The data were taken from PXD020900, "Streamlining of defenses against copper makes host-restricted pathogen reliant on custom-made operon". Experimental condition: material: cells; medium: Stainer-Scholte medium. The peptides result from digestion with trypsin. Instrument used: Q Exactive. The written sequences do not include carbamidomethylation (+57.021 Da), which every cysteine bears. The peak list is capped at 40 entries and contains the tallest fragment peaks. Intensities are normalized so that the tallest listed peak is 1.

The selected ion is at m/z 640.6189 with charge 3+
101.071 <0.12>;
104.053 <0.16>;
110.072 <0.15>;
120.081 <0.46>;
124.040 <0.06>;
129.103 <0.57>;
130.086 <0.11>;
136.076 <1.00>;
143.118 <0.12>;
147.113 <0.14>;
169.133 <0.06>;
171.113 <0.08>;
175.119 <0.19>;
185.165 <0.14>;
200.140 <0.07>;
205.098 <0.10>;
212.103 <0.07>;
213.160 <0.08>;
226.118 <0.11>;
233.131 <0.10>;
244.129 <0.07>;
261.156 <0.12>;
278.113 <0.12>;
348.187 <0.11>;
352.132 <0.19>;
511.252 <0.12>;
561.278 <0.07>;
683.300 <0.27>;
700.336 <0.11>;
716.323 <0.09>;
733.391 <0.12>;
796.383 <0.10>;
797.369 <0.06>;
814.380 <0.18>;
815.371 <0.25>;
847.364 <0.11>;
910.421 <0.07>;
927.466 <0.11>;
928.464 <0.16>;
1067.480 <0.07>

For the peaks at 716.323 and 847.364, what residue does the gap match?
The spacing of 131.041 matches methionine (M), whose residue mass is 131.040.

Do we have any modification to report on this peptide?
None to report.

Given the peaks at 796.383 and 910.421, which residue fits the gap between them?
The step is 114.038; asparagine (N) has residue mass 114.043 and matches it.

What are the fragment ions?
136.076 [immonium Y], 129.103 [y1-H2O], 683.300 [y6], 352.132 [internal GMY], 104.053 [immonium M], 147.113 [y1], 511.252 [y4], 261.156 [y2], 847.364 [b9], 348.187 [y3], 130.086 [y1-NH3], 796.383 [y7], 716.323 [b8], 910.421 [y8], 244.129 [y2-NH3]

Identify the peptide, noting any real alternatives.
1) TKGEGADGMYNLGDYSNK: 99%